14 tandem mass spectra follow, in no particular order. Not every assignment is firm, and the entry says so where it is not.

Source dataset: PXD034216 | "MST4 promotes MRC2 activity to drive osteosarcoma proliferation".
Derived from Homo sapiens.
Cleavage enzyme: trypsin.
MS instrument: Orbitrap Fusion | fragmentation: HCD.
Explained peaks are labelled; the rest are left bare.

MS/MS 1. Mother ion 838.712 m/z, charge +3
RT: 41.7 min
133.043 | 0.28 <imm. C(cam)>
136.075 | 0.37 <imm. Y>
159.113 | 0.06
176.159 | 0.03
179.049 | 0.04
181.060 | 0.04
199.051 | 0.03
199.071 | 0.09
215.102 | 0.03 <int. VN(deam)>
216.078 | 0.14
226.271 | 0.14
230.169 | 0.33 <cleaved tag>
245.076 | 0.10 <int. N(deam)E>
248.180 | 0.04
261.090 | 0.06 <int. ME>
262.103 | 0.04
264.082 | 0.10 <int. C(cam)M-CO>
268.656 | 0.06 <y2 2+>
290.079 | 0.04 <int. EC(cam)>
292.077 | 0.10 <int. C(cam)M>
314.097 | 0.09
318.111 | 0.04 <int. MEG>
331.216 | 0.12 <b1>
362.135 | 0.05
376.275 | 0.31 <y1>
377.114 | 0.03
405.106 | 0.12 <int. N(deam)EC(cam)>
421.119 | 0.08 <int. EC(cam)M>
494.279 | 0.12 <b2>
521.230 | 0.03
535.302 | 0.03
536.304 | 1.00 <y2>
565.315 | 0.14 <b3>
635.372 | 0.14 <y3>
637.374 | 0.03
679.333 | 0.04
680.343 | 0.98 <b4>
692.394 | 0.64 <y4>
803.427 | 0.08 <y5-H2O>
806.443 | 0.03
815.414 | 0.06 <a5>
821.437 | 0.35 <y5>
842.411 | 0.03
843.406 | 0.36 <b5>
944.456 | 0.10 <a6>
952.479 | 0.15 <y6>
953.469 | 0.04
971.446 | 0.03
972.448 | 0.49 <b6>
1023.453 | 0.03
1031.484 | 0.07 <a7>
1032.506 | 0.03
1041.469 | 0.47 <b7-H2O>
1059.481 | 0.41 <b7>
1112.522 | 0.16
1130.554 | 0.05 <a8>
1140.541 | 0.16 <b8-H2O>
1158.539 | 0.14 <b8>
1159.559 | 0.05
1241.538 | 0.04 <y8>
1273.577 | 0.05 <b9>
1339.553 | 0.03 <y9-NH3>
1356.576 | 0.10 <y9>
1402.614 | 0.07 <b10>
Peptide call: (tmt)-TYADYESVN(deam)EC(cam)MEGVC(cam)K(tmt)
Confidence: secure, 99%
Cleavages seen: 16 of 16; Protein: Enhancer of rudimentary homolog (ERH, P84090); Residues: 18-34; Order not fixed by the main ion series: none

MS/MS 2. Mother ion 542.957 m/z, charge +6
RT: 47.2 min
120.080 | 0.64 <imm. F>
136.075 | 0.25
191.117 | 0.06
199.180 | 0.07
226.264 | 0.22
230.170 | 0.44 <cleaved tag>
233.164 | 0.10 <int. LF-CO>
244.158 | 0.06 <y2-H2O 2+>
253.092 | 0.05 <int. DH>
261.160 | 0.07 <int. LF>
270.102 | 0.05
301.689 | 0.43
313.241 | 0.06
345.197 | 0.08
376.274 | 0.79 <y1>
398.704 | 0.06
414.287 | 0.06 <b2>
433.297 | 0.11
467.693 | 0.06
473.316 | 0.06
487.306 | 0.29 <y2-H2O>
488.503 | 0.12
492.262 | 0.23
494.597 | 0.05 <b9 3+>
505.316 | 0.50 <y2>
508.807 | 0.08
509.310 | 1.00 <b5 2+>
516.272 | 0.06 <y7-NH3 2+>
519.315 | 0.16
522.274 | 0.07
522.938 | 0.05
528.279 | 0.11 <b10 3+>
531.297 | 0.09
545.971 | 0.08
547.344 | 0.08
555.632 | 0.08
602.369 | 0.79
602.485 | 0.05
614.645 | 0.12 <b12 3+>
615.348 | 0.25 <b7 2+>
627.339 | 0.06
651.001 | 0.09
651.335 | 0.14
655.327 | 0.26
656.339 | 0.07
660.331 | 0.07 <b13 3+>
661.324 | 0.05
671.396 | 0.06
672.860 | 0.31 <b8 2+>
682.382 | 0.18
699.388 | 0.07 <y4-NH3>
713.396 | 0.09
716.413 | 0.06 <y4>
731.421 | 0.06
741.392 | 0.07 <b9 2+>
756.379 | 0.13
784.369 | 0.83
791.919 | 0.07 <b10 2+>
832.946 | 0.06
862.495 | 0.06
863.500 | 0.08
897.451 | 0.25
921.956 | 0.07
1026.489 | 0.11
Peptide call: (tmt)-AIMK(tmt)DPDDHTVC(cam)HLLFANQT(-h2o)EK(tmt)
Confidence: favoured, 80%
Alternatives: (tmt)-AIMK(tmt)DPDDHTVC(cam)HLLFANQTE(-h2o)K(tmt) (outside chance, 5%)
Protein: NADH-cytochrome b5 reductase 3 (CYB5R3, P00387); Residues: 193-214

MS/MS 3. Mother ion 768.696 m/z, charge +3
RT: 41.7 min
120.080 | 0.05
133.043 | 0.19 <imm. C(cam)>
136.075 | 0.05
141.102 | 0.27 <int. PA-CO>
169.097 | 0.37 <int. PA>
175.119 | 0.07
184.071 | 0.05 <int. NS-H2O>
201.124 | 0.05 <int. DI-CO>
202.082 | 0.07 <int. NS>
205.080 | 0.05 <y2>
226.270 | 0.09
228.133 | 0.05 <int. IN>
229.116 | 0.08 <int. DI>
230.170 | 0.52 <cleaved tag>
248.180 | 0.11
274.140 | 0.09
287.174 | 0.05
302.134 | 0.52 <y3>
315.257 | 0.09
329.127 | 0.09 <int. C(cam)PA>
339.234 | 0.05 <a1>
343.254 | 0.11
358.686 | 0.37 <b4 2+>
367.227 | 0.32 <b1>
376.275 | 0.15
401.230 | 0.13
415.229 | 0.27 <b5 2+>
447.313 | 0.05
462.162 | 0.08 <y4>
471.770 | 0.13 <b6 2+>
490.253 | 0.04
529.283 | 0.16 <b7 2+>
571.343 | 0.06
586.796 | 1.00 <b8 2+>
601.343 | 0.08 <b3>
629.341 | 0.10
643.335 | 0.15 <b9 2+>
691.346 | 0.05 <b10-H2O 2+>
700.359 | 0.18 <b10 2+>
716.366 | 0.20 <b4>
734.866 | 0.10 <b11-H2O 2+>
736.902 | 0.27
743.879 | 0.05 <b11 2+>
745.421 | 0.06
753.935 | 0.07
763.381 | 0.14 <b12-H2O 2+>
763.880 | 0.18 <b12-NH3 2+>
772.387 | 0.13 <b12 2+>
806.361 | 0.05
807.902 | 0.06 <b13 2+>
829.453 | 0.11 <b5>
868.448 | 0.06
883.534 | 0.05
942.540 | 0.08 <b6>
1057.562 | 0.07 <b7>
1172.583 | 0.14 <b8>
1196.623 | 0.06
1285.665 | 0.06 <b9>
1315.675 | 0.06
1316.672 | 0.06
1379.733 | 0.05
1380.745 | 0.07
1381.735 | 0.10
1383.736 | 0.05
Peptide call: (tmt)-HPHDIIDDINSGAVEC(cam)PAS(fo)
Confidence: probable, 85%
Cleavages seen: 15 of 18; Protein: Large ribosomal subunit protein uL11 (RPL12, P30050); Residues: 147-165; Order not fixed by the main ion series: P2-H3, V14-E15, A18-S19

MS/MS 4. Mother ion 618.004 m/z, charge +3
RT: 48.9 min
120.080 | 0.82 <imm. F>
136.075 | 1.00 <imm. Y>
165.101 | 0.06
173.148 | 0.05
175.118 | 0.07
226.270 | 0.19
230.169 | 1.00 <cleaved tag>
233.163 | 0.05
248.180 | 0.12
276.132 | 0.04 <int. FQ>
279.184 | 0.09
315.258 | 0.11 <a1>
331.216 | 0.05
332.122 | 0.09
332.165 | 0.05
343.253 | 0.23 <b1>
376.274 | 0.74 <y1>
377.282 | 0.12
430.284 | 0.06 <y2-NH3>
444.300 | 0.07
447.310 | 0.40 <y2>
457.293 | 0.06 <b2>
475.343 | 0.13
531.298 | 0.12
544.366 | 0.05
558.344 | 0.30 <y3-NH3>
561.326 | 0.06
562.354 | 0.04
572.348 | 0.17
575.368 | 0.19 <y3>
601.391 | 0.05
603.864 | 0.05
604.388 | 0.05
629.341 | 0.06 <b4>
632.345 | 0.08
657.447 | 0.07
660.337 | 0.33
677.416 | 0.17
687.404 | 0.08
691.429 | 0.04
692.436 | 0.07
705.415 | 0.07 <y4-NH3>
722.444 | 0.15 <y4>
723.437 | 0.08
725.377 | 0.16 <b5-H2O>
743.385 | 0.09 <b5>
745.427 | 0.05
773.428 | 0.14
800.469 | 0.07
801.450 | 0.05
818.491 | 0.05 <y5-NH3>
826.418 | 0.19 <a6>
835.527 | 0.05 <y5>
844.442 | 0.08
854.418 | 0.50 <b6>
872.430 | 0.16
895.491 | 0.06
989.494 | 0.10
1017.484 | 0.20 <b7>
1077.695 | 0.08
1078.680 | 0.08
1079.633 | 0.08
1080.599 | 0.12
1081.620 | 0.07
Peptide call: (tmt)-LNDGNE(-h2o)YLFQAK(tmt)
Confidence: favoured, 80%
Alternatives: (tmt)-LND(-h2o)GNEYLFQAK(tmt) (outside chance, 10%)
Protein: Spectrin beta chain, non-erythrocytic 1 (SPTBN1, Q01082); Residues: 2279-2290

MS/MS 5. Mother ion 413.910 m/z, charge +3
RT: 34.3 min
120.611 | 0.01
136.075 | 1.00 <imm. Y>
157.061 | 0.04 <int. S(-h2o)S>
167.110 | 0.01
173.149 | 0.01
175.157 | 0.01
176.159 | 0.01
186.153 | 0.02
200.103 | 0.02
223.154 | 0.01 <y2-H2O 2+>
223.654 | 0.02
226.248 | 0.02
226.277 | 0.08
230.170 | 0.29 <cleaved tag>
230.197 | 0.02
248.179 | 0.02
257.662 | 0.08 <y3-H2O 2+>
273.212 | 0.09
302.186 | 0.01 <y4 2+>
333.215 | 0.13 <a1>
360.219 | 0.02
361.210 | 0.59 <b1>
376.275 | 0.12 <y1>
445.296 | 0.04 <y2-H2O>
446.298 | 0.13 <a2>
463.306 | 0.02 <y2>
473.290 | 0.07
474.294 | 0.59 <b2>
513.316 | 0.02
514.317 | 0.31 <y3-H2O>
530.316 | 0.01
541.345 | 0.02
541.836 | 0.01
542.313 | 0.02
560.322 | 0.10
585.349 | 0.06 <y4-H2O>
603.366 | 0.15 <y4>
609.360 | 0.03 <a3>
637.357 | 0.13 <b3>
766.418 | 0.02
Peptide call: (tmt)-MIYAS(-h2o)SK(tmt)
Confidence: uncertain, 60%
Alternatives: (tmt)-MIYASS(-h2o)K(tmt) (outside chance, 30%)

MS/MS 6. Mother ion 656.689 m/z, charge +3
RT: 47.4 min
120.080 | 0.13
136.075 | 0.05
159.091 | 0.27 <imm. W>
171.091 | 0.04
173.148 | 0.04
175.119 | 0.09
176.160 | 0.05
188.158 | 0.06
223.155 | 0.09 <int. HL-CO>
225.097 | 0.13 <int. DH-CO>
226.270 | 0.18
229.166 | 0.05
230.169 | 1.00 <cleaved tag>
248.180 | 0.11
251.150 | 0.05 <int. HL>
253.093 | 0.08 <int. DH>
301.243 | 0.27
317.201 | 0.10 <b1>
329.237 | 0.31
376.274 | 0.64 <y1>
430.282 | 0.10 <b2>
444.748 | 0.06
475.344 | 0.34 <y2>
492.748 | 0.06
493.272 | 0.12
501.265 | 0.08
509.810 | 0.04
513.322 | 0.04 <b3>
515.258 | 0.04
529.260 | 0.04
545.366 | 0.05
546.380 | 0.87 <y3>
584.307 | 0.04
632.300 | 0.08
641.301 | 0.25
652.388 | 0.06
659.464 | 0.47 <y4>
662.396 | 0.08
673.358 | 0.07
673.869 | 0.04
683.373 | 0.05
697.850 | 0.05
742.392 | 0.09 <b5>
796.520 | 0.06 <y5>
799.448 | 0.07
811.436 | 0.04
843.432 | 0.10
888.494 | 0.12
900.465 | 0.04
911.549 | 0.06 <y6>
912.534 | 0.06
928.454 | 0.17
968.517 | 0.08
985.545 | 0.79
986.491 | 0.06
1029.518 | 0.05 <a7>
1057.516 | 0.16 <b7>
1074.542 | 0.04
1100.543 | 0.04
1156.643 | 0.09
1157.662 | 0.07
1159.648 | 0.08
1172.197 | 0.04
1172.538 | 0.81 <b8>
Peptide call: (tmt)-SLT(-h2o)NDWEDHLAVK(tmt)
Confidence: favoured, 80%
Alternatives: (tmt)-SLTND(-h2o)WEDHLAVK(tmt) (outside chance, 10%)

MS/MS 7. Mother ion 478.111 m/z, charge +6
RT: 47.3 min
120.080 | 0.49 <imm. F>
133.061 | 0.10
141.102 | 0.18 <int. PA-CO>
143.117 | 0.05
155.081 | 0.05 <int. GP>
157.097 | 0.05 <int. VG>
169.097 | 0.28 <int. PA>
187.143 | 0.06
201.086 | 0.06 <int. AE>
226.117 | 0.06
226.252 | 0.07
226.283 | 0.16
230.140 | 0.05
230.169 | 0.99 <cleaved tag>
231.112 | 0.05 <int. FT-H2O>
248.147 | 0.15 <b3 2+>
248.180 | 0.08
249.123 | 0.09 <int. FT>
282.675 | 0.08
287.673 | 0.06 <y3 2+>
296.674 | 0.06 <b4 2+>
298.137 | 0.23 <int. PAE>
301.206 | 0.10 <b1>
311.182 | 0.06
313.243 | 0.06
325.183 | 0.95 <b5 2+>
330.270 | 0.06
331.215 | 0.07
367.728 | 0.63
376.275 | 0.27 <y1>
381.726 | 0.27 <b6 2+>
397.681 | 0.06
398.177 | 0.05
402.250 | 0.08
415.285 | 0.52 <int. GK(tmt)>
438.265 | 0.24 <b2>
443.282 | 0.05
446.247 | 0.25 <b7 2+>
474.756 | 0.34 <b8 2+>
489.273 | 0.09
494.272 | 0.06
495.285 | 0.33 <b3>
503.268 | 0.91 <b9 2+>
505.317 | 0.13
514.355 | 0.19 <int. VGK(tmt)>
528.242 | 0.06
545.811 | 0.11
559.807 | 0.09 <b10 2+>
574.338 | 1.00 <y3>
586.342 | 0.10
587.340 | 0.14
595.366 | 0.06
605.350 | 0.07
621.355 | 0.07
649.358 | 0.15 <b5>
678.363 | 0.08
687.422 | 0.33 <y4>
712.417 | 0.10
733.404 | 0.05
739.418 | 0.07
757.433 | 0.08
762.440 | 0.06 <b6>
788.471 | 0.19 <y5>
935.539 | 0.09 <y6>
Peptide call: (tmt)-AHGPGLEGGLVGK(tmt)PAEFTIDT(-h2o)K(tmt)
Confidence: favoured, 65%
Alternatives: (tmt)-AHGPGLEGGLVGK(tmt)PAEFTID(-h2o)TK(tmt) (outside chance, 25%)
Protein: Filamin-B (FLNB, O75369); Residues: 1045-1066

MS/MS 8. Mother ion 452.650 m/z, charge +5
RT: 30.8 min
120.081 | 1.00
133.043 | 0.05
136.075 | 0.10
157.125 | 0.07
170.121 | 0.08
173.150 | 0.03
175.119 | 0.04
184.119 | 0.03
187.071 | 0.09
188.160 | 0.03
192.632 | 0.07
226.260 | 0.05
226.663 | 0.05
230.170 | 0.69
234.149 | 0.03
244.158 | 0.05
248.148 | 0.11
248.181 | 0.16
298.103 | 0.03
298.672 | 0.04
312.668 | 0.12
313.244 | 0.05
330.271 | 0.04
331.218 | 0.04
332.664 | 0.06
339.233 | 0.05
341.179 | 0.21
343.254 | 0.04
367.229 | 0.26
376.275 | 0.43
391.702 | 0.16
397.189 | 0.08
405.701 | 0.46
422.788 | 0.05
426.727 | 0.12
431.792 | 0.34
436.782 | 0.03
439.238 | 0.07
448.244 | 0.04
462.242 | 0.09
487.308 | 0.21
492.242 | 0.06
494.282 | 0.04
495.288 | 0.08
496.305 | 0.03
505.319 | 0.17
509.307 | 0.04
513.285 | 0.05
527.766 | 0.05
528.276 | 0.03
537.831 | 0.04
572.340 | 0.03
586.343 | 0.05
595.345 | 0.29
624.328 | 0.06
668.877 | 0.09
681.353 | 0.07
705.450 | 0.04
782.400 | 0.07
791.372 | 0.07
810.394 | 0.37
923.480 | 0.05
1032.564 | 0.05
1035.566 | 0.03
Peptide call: none found

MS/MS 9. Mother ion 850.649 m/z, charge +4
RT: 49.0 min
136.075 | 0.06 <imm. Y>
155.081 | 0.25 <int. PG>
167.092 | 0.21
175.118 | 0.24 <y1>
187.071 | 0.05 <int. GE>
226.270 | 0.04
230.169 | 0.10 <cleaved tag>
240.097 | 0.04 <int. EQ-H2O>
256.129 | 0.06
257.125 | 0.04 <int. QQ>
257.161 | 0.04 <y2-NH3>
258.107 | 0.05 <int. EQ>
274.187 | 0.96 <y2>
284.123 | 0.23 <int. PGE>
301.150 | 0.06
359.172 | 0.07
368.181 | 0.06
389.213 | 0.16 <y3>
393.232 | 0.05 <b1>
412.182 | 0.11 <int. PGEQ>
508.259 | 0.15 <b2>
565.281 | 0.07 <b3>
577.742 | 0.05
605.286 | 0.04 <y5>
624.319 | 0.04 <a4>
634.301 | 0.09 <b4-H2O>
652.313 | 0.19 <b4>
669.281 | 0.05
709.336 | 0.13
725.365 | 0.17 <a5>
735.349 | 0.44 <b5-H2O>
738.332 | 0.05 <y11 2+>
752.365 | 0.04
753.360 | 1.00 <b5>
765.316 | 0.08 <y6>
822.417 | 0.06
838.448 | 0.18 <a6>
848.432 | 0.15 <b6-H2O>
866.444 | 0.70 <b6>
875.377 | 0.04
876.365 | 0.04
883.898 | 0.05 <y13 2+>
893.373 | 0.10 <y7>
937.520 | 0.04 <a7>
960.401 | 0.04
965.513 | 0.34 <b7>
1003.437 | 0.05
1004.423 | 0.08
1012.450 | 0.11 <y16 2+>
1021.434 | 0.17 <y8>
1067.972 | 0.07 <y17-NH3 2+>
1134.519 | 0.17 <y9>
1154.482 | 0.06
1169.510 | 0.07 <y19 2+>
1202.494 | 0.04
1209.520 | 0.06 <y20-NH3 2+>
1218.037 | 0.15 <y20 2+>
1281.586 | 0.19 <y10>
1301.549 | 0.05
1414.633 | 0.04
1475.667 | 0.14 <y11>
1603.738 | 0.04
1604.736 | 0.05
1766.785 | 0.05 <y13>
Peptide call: (tmt)-YDGSTIVPGEQGAEYQH(cam)FIQQC(cam)TDDVR
Confidence: probable, 90%
Cleavages seen: 20 of 26; Protein: Coactosin-like protein (COTL1, Q14019); Residues: 31-57; Order not fixed by the main ion series: G9-Q11, G12-E14, Y15-Q16, T23-D24

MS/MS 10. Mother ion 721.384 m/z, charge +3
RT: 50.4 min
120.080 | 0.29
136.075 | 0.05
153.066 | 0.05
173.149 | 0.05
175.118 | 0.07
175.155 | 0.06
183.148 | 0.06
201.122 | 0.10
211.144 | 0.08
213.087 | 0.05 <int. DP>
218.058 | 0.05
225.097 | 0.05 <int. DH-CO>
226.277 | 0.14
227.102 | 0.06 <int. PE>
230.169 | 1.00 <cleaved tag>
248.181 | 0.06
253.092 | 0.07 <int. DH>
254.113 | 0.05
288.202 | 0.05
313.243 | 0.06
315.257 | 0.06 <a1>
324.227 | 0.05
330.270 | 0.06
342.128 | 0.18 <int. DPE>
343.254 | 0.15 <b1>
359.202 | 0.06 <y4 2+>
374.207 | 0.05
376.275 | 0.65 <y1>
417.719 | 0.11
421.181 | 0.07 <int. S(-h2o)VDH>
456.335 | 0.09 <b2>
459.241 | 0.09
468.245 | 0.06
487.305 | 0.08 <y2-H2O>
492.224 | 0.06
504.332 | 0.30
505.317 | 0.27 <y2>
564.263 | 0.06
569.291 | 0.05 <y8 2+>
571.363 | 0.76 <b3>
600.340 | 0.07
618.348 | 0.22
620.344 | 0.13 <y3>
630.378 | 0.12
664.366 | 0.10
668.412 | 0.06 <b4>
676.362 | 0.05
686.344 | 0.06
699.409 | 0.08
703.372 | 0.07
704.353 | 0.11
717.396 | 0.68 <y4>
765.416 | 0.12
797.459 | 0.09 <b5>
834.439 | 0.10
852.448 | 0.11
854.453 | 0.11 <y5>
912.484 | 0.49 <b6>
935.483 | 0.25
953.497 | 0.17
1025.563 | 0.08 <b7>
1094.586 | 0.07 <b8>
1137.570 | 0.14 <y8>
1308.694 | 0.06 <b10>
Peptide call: (tmt)-LLDPEDIS(-h2o)VDHPDEK(tmt)
Confidence: favoured, 65%
Alternatives: (tmt)-LLDPEDISVD(-h2o)HPDEK(tmt) (outside chance, 20%)
Protein: Spectrin beta chain, non-erythrocytic 1 (SPTBN1, Q01082); Residues: 250-264

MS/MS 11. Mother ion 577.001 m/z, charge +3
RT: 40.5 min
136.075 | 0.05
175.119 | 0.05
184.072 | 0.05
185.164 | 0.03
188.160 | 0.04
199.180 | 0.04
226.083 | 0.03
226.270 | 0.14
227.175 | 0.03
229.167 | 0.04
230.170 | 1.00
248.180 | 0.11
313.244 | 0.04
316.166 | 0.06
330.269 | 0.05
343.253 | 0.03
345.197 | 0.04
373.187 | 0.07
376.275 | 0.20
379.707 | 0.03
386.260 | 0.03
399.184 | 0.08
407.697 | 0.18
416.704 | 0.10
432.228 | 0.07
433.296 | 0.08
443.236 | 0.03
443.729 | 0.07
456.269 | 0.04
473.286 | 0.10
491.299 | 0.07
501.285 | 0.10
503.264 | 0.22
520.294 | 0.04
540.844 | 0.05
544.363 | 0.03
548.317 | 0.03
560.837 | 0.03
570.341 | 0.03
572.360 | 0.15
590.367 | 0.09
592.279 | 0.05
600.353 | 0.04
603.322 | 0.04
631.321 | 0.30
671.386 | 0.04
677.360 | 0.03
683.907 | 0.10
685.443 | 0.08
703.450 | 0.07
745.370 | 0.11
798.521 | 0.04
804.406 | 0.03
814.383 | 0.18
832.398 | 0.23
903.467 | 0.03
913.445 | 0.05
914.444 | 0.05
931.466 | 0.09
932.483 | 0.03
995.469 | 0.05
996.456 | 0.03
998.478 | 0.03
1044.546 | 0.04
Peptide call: unknown

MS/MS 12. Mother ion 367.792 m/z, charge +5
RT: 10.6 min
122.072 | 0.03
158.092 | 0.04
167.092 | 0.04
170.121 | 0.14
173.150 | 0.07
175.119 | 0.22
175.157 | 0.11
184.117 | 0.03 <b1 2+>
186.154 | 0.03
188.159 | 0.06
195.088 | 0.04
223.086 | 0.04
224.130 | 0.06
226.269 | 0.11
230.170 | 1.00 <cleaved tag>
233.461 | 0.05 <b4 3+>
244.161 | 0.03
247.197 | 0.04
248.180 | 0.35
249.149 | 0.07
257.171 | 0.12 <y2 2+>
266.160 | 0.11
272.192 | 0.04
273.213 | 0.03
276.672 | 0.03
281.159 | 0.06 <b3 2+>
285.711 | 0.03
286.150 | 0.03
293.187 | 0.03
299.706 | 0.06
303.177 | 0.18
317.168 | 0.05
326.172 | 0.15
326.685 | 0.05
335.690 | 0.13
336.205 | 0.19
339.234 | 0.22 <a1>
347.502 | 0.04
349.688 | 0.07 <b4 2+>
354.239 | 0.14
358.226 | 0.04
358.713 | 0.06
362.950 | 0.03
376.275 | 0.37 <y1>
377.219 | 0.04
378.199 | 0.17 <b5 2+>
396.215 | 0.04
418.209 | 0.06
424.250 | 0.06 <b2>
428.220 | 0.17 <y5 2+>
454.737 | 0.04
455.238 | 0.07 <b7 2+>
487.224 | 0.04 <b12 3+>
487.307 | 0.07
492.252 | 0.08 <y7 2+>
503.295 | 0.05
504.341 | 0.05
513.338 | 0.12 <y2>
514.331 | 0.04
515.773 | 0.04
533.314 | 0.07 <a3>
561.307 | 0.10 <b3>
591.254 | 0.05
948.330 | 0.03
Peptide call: (tmt)-HGHHGPGAQ(-nh3)C(cam)AHK(tmt)
Confidence: favoured, 70%

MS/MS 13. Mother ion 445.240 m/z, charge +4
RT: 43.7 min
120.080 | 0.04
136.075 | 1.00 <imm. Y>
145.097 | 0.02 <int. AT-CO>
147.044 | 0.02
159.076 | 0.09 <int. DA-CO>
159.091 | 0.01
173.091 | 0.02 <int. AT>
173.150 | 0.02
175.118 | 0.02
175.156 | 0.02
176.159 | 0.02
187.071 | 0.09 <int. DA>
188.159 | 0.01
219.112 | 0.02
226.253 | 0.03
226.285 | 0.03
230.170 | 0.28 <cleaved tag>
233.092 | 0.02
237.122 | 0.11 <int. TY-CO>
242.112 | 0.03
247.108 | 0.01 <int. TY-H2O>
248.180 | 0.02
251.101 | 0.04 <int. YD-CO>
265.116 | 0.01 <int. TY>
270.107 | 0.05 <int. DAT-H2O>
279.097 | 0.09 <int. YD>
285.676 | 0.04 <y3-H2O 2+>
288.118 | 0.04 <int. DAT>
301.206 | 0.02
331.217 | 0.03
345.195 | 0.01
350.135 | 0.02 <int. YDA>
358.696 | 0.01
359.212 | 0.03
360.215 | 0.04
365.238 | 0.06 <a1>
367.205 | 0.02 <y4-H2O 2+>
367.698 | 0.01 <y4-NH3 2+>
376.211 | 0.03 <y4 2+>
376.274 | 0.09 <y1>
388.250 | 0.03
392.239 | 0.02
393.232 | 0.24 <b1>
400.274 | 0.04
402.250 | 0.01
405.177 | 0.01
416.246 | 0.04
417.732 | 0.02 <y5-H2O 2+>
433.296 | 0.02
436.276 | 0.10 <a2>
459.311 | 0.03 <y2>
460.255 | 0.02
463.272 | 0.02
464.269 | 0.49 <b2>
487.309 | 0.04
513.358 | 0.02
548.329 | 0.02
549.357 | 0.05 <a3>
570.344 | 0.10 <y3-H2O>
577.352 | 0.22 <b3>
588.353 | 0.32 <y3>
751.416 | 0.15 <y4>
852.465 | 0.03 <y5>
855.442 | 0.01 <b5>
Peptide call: (tmt)-YALYDATYET(-h2o)K(tmt)
Confidence: favoured, 75%
Alternatives: (tmt)-YALYDATYE(-h2o)TK(tmt) (outside chance, 10%)

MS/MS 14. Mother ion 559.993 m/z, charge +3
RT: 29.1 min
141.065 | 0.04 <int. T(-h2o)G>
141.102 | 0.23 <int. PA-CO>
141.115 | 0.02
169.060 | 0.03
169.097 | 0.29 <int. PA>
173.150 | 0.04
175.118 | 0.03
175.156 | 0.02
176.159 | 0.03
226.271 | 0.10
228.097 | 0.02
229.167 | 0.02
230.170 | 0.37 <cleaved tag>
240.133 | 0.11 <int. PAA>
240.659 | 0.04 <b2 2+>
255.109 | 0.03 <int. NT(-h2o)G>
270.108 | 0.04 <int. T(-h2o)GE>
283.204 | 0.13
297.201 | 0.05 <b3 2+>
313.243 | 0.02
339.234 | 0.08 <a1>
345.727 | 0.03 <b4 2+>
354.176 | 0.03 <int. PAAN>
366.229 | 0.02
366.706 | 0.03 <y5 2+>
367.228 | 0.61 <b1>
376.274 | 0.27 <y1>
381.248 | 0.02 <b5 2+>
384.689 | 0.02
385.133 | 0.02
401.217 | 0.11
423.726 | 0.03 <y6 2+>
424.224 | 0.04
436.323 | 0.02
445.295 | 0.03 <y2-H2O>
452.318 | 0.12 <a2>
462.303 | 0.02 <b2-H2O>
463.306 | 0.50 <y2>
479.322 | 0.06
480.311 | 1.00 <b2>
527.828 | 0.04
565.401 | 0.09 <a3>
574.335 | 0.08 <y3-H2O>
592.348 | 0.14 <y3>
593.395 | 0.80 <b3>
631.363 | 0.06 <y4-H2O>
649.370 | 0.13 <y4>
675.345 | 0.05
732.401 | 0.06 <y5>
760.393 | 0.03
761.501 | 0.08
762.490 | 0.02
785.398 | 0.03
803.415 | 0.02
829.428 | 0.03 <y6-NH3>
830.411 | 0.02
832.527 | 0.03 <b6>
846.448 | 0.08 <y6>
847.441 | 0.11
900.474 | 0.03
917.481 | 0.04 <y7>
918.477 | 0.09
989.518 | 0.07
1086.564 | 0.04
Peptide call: (tmt)-HLIPAANT(-h2o)GESK(tmt)
Confidence: probable, 90%
Cleavages seen: 11 of 11; Protein: 14-3-3 protein epsilon (YWHAE, P62258); Residues: 107-118; Order not fixed by the main ion series: none